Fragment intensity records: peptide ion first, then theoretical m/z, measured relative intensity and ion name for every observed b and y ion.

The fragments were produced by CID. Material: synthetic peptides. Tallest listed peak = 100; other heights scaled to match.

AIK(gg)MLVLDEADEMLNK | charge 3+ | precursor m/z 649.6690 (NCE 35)
185.128	2	b2+
261.156	38	y2+
317.665	4	y5++
336.199	1	b5++
374.240	40	y3+
375.179	10	y6++
385.733	8	b6++
410.697	9	y7++
427.266	15	b3+
442.275	16	b7++
475.218	5	y8++
499.789	18	b8++
505.280	36	y4+
532.732	20	y9++
558.307	13	b4+
564.310	49	b9++
589.274	58	y10++
599.829	50	b10++
634.323	30	y5+
638.808	29	y11++
657.342	8	b11++
671.391	31	b5+
695.350	7	y12++
721.863	47	b12++
749.350	100	y6+
760.870	10	y13++
770.459	79	b6+
787.384	62	b13++
820.387	61	y7+
843.926	83	b14++
881.939	42	y14++
883.543	44	b7+
900.947	64	b15++
938.481	2	y15++
949.430	17	y8+
998.570	8	b8+
1064.456	28	y9+
1127.613	7	b9+
1177.541	6	y10+
1198.650	2	b10+
1313.677	3	b11+
1442.720	1	b12+

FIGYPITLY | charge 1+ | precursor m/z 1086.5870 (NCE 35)
318.181	2	b3+
396.213	2	y3+
481.245	5	b4+
578.297	5	b5+
606.350	100	y5+
691.381	24	b6+
769.413	9	y6+
792.429	33	b7+
826.435	10	y7+
905.513	76	b8+

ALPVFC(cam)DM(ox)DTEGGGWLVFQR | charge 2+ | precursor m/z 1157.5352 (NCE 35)
450.246	22	y3+
549.314	12	y4+
662.398	10	y5+
803.376	5	b7+
848.478	4	y6+
905.499	6	y7+
950.411	2	b8+
962.521	5	y8+
967.414	11	y16++
1019.542	17	y9+
1065.438	100	b9+
1122.017	1	y19++
1148.585	6	y10+
1249.632	5	y11+
1295.528	6	b11+
1352.550	2	b12+
1364.659	4	y12+
1409.571	3	b13+
1466.593	2	b14+
1511.695	4	y13+
1626.722	4	y14+
1652.672	5	b15+
1765.756	4	b16+
1786.752	4	y15+
1864.824	10	b17+
1933.821	3	y16+

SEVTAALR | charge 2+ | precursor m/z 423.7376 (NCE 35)
175.119	3	y1+
217.082	67	b2+
288.203	8	y2+
316.150	38	b3+
359.240	18	y3+
417.198	2	b4+
430.277	22	y4+
488.235	6	b5+
531.325	78	y5+
559.272	3	b6+
630.393	100	y6+
672.356	2	b7+

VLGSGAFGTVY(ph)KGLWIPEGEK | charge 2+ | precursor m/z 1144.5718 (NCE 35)
333.177	5	y3+
414.235	2	b5+
462.219	2	y4+
485.272	2	b6+
559.272	100	y5+
632.340	1	b7+
659.316	2	b13++
672.356	21	y6+
790.409	1	b9+
800.395	1	y13++
828.905	2	y14++
858.436	12	y7+
889.478	4	b10+
902.440	6	y15++
937.958	3	y16++
966.469	8	y17++
971.520	5	y8+
1009.985	6	y18++
1028.541	17	y9+
1038.495	22	y19++
1071.519	1	b20++
1095.038	23	y20++
1132.507	1	b11+
1156.636	4	y10+
1260.602	3	b12+
1317.624	2	b13+
1399.666	12	y11+
1430.708	9	b14+
1498.734	5	y12+
1599.782	7	y13+
1616.787	12	b15+
1656.803	9	y14+
1729.871	45	b16+
1803.872	4	y15+
1955.967	5	b18+